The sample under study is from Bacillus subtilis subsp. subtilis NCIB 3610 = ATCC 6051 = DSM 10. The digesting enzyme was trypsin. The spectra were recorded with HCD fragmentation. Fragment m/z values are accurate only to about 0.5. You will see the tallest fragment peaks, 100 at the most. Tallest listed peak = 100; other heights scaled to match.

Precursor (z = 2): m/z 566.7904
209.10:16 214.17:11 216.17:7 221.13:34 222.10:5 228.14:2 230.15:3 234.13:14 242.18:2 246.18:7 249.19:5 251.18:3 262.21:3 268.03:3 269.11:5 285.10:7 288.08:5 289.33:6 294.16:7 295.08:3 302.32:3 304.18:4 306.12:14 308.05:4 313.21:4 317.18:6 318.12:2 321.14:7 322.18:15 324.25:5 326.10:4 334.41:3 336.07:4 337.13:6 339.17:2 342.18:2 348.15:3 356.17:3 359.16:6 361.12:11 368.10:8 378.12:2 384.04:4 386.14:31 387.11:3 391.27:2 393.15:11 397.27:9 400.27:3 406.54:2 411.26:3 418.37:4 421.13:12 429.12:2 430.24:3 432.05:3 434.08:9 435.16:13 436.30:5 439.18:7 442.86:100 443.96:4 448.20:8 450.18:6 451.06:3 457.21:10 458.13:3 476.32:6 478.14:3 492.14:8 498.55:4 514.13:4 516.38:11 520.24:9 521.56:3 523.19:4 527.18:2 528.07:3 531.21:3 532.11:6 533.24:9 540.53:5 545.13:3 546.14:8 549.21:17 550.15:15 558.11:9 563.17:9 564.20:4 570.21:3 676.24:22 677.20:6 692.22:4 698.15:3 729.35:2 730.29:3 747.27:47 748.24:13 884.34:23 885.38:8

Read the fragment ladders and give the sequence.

The precursor m/z of 566.7904 at charge 2+ translates to a neutral mass of 1131.566 Da.

y fragments, read from the C-terminus, starting with one water and one proton (19.018):
y2 234.13: +215.11 = perhaps K/Q + S, or N + T (order unknown)
y3 321.14: +87.01 = S
y4 435.16: +114.02 = N
y5 563.17: +128.01 = K/Q
y6 676.24: +113.07 = L/I
y7 747.27: +71.03 = A
y8 884.34: +137.07 = H
What remains between the final y ion and the whole peptide (MH+)? 248.23 = perhaps F + T, or M(+15.99) + T (order unknown)

b ladder as read from the N-terminus, with a proton (1.007) as the base:
b? 386.14: +385.13 = a gap that this step does not resolve
b? 457.21: +71.07 = A
b? 570.21: +113.00 = L/I

Together the steps give (248.23 Da)HAL(K/Q)NS(215.11 Da), with each open stretch written as its mass. Leu and Ile weigh the same, so both are written L.

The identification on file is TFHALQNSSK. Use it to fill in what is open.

TF weighs 248.116, for the gap of 248.23.
SK weighs 215.127, for the gap of 215.11.
Calculated mass 1131.567 Da; observed 1131.566 Da.

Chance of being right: 99%
Peaks accounted for: {"a2": 221.13, "y2": 234.13, "y3": 321.14, "b3-H2O": 368.10, "b3": 386.14, "b3 iso1": 387.11, "a4": 429.12, "y4": 435.16, "y4 iso1": 436.30, "b4-H2O": 439.18, "y8++": 442.86, "b4": 457.21, "b4 iso1": 458.13, "y9++": 516.38, "y5-NH3": 546.14, "y5": 563.17, "y5 iso1": 564.20, "b5": 570.21, "y6": 676.24, "y6 iso1": 677.20, "y7-H2O": 729.35, "y7-NH3": 730.29, "y7": 747.27, "y7 iso1": 748.24, "y8": 884.34, "y8 iso1": 885.38}